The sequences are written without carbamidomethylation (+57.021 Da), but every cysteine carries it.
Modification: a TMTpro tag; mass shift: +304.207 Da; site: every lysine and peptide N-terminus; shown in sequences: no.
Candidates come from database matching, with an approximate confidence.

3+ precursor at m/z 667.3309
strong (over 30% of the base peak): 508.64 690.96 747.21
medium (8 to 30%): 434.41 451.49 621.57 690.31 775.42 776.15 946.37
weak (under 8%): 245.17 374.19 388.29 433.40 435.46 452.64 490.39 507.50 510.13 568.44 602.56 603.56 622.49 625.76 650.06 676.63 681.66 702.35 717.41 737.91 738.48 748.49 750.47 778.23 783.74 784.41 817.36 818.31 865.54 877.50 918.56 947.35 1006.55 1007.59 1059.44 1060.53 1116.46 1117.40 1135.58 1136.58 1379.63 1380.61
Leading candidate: EPADCEEDELGK - 0.99
Theoretical neutral mass: 1998.9701 Da
Precursor mass error: +0.4 ppm
Explained intensity: 74%
Cleavages seen: 9 of 11
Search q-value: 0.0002
Taxon: Mus musculus
Neutral mass: 1998.971 Da
Fragment matches: 508.64 y2 | 747.21 b10^2+ | 434.41 b1 | 690.31 b9^2+ | 451.49 y1 | 621.57 y3 | 775.42 b11^2+ | 1135.58 b7 | 622.49 y3 iso1 | 602.56 b3 | 568.44 b7^2+ | 1136.58 b7 iso1 | 877.50 b5 | 1006.55 b6 | 625.76 b8^2+ | 435.46 b1 iso1 | 1379.63 b9 | 1380.61 b9 iso1 | 1007.59 b6 iso1 | 452.64 y1 iso1

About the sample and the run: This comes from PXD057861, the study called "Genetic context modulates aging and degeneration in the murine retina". Material from Mus musculus was analysed. The protease used was trypsin. Spectra were recorded on Orbitrap Eclipse using CID fragmentation. Expect fragment mass errors of up to 0.5 m/z.